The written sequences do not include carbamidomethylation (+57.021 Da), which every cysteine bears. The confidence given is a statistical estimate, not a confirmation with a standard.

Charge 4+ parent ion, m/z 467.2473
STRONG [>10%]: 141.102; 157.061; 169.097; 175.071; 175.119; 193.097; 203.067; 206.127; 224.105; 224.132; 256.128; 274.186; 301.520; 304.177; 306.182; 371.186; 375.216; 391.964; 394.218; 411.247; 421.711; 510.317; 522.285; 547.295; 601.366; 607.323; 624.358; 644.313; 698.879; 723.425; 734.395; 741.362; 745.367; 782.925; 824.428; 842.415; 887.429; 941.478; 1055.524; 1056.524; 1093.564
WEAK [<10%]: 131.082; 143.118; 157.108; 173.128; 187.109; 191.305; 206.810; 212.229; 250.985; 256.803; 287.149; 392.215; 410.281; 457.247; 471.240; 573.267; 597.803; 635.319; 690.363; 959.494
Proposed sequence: SDVPAFRPGDTVNVHVR
Assignment confidence: 0.99
PTMs: none | Chemical formula: C81H128N26O25 | Mass error: +3.0 ppm | Intensity explained: 58% | Backbone bonds with an ion: 11 of 16 | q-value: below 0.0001 | Species: Streptomyces peucetius | Measured neutral mass: 1864.960 Da | Order not fixed by the main ion series: S1-D2, F6-R7, P8-T11
Annotated peaks: int. PA-CO at 141.102, y1-H2O at 157.108, int. PA at 169.097, a2 at 175.071, y1 at 175.119, b2 at 203.067, y3²⁺ at 206.127, y2 at 274.186, int. FR at 304.177, int. AFR at 375.216, y14⁴⁺ at 391.964, y14⁴⁺ isotope at 392.215, y3-NH3 at 394.218, y3 at 411.247, y4 at 510.317, y14³⁺ at 522.285, y10²⁺ at 547.295, y5-NH3 at 607.323, y5 at 624.358, y12-NH3²⁺ at 690.363, y12²⁺ at 698.879, y6 at 723.425, y13²⁺ at 734.395, y14²⁺ at 782.925, y10 at 1093.564

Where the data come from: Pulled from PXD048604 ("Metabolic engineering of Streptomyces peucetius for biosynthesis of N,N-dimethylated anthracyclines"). Sample origin: Streptomyces peucetius subsp. caesius. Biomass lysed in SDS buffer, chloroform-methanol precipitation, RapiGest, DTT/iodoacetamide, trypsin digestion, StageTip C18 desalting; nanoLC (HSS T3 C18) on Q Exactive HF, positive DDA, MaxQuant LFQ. Proteins were cut into peptides with trypsin. The measurements used Q Exactive HF as the mass spectrometer and HCD for fragmentation.